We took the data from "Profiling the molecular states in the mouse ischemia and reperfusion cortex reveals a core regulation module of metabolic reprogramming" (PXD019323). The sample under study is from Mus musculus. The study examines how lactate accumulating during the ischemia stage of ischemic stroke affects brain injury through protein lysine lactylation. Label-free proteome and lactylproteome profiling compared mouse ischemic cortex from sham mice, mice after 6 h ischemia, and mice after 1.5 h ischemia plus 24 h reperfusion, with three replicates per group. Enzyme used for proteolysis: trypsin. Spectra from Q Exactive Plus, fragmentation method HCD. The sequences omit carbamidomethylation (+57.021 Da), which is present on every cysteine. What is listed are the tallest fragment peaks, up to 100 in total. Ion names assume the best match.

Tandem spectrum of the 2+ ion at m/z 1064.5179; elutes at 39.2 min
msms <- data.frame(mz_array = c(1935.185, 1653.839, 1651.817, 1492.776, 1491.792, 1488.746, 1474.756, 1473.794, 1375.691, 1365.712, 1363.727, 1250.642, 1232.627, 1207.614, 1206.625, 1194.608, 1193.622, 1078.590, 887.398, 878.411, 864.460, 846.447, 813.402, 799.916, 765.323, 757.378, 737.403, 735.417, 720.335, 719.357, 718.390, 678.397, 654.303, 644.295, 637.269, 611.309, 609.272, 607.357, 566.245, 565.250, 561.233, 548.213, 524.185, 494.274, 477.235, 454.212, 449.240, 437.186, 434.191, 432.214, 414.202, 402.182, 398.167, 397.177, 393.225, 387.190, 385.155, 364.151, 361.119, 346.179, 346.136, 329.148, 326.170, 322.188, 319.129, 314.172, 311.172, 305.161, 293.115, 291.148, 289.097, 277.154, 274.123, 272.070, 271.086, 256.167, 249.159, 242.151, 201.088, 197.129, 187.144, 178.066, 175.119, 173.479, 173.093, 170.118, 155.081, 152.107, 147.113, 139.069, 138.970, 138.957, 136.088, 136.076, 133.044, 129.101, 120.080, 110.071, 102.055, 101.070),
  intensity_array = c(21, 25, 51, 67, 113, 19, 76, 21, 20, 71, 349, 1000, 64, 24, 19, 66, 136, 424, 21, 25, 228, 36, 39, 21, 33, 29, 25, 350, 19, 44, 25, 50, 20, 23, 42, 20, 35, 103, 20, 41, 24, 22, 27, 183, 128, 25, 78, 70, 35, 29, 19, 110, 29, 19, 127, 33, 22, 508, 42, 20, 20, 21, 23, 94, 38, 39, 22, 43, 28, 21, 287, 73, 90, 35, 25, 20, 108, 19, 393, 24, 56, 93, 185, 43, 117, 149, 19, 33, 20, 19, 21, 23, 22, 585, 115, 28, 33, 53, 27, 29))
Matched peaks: 101.070 is immonium Q, 102.055 is immonium E, 120.080 is immonium F, 133.044 is immonium C(cam), 136.076 is immonium Y, 173.093 is a2, 175.119 is y1, 201.088 is b2, 242.151 is QI internal, 249.159 is YL-CO internal, 274.123 is LC internal, 277.154 is YL internal, 289.097 is CQ internal, 293.115 is EY internal, 305.161 is y2-NH3, 322.188 is y2, 364.151 is b3, 387.190 is GDK(hib) internal, 393.225 is y3, 402.182 is LCQ internal, 414.202 is QIGD internal, 437.186 is YLC internal, 449.240 is a4, 477.235 is b4, 494.274 is y4, 565.250 is YLCQ internal, 607.357 is y5, 609.272 is a5, 637.269 is b5, 678.397 is y6, 718.390 is y7-NH3, 735.417 is y7, 765.323 is b6, 846.447 is y8-H2O, 864.460 is y8, 878.411 is b7, 1078.590 is y9, 1193.622 is y10, 1232.627 is y11-H2O, 1250.642 is y11, 1363.727 is y12, 1474.756 is y13-NH3, 1491.792 is y13, 1651.817 is y14
Putative peptide: AEYLCQIGDK(hib)EGALTAFR [90%]
Molecular formula: C93H146N24O31S; Precursor mass error: -4.4 ppm; Backbone bonds with an ion: 16 of 17; From protein: 26S proteasome non-ATPase regulatory subunit 6 (Psmd6, Q99JI4); Location: 108-125; Organism: Mus musculus; Observed mass: 2127.021 Da